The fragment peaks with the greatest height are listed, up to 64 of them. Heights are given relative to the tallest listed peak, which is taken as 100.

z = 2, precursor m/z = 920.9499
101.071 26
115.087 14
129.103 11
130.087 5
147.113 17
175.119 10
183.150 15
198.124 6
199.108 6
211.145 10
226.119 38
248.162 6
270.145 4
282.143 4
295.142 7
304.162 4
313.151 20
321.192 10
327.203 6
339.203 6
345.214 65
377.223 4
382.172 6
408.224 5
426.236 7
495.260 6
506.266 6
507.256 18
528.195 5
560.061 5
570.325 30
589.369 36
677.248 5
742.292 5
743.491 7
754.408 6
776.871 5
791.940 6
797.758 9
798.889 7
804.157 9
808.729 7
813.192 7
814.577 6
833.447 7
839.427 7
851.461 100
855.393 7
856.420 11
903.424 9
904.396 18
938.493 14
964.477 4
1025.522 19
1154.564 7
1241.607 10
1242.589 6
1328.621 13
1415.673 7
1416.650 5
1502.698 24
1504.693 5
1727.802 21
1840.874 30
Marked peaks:
101.071 → immonium Q
129.103 → y1-H2O+
130.087 → y1-NH3+
147.113 → y1+
183.150 → a2+
198.124 → internal PQ-CO
199.108 → internal PT
211.145 → b2+
226.119 → internal PQ
248.162 → y2+
282.143 → internal SPP
295.142 → internal PQS-H2O
313.151 → internal PQS
321.192 → b3-H2O+
327.203 → y3-H2O+
339.203 → b3+
345.214 → y3+
408.224 → b4-H2O+
426.236 → b4+
495.260 → b5-H2O+
507.256 → internal PPSPQ
570.325 → y5+
754.408 → y7+
833.447 → y8-H2O+
851.461 → y8+
855.393 → y17-H2O++
938.493 → y9+
1025.522 → y10+
1154.564 → y11+
1241.607 → y12+
1328.621 → y13+
1415.673 → y14+
1502.698 → y15+
1727.802 → y17+
Candidate peptides:
1. LPQSSSSESSPPSPQPTK (confident, 99%)
Elemental formula: C77H125N21O31
Precursor error: +0.1 ppm
Backbone bonds with an ion: 15 of 17
From protein: Serine/arginine repetitive matrix protein 2 (SRRM2, Q9UQ35)
Protein positions: 412-429
Residues the ladder does not order: P12-S13, P14-Q15

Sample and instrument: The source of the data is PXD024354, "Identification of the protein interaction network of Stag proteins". The sample under study is from Homo sapiens. The study maps chromatin-bound STAG1 (SA1) interaction partners in HCT116 cells with and without acute auxin-induced RAD21 (cohesin) degradation. SA1 immunoprecipitations from untreated, auxin-treated, control siRNA and SA1 siRNA cells, plus IgG mock pulldowns, were compared by label-free quantification in three biological replicates. Conditions of this sample: strain: HCT116 RAD21-mAID-mClover OsTIR1; material: chromatin-bound protein immunoprecipitate. The digest was prepared with trypsin. Instrument used: Q Exactive. These are deconvoluted peaks, so an ion of higher charge, the precursor included, can appear at its 1+ m/z.